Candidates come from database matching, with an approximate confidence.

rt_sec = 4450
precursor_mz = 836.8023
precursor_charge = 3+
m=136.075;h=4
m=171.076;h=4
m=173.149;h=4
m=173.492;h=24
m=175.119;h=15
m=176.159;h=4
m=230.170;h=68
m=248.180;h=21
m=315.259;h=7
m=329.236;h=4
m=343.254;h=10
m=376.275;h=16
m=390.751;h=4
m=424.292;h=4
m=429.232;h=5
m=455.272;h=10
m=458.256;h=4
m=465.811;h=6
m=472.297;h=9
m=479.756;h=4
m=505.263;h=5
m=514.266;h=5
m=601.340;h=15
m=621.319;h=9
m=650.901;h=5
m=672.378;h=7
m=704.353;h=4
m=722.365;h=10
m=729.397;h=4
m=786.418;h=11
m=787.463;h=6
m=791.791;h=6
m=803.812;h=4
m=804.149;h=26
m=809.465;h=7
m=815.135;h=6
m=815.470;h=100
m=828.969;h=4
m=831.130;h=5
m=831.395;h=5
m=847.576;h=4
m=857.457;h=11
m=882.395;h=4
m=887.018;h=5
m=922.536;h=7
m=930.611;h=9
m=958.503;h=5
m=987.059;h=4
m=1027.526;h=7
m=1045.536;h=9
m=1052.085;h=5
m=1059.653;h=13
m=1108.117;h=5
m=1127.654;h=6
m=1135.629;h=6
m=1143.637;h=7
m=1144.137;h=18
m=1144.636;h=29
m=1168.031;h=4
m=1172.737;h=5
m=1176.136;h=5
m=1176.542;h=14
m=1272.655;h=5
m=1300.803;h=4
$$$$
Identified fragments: y1 +K[TMT6plex] at 376.275, y3 +NK[TMT6plex] at 847.576, y3^2 at 424.292, b1 +[TMT6plex]-L at 343.254, b2 +E at 472.297, b3 +E at 601.340, b4 +A at 672.378, b5 +G at 729.397, b6 +G at 786.418, b7 +A at 857.457, b8 +T at 958.503, b9 +S at 1045.536, b11 +VQ at 1272.655, y4-64 at 930.611, y5-64 at 1059.653, y6-64 at 1172.737, y7-64 at 1300.803, b9-18 at 1027.526, a1 at 315.259, parent-64^3 at 815.470, parent-17^3 at 831.130, intact tag at 230.170
ID: [TMT6plex]-LEEAGGATSVQIEM[Oxidation]NK[TMT6plex]K[TMT6plex]
Assignment confidence: high
Alternative assignments: none in contention
Modified residues: a TMT 6/10/11-plex tag on the N-terminus, oxidation on M14, a TMT 6/10/11-plex tag on K16 and a TMT 6/10/11-plex tag on K17
Measured neutral mass: 2507.385 Da
Residues the ladder does not order: V10-Q11, I12-M14, N15-K16

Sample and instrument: Taxon: Sus scrofa domesticus. The protease here was trypsin. Precursors were fragmented using HCD; instrument: Orbitrap Fusion.